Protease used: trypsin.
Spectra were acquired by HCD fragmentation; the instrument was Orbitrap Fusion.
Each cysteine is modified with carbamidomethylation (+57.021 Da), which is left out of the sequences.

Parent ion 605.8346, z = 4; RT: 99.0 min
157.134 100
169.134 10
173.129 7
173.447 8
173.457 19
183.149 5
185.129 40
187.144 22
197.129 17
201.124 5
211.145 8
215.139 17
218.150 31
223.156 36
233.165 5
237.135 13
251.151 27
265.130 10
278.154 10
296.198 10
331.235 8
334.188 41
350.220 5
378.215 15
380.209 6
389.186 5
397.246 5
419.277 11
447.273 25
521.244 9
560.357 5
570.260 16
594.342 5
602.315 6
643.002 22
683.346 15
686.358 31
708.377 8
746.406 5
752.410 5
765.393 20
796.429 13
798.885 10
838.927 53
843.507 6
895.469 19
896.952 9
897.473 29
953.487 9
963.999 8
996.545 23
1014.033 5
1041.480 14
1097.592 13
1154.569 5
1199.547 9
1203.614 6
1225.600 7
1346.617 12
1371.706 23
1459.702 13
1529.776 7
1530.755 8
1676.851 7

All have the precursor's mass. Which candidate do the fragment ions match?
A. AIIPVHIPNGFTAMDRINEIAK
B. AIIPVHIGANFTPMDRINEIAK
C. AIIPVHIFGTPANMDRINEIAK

C: AIIPVHIFGTPANMDRINEIAK. b and y ions matched in the spectrum: 10 for A, 10 for B and 16 for C.

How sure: firm, 99%
Annotated peaks:
m/z 157.13: a2
m/z 838.93: y15++
m/z 334.19: internal PVH
m/z 185.13: b2
m/z 223.16: internal HI-CO
m/z 218.15: y2
m/z 686.36: y12++
m/z 251.15: internal HI
m/z 447.27: internal IPVH
m/z 1371.71: y12
m/z 643.00: y17+++
m/z 765.39: y14++
m/z 895.47: y16++
m/z 197.13: internal PV
m/z 237.14: internal VH
m/z 169.13: internal PV-CO
m/z 964.00: y17++
m/z 708.38: y19+++
m/z 331.24: y3
m/z 211.15: internal IP
m/z 1529.78: y14
m/z 1676.85: y15
m/z 1203.61: y10
m/z 843.51: y7
m/z 602.32: y10++
m/z 350.22: internal VHI
m/z 183.15: internal IP-CO
m/z 201.12: y2-NH3
m/z 594.34: internal PVHIF
Looks chimeric with: ITVTLIYEMK, 2+, precursor 605.84. Ions: b2 215.14, y2 278.15, y4 570.26, y5 683.35, y6 796.43, y7 897.47, y8 996.55, y9 1097.59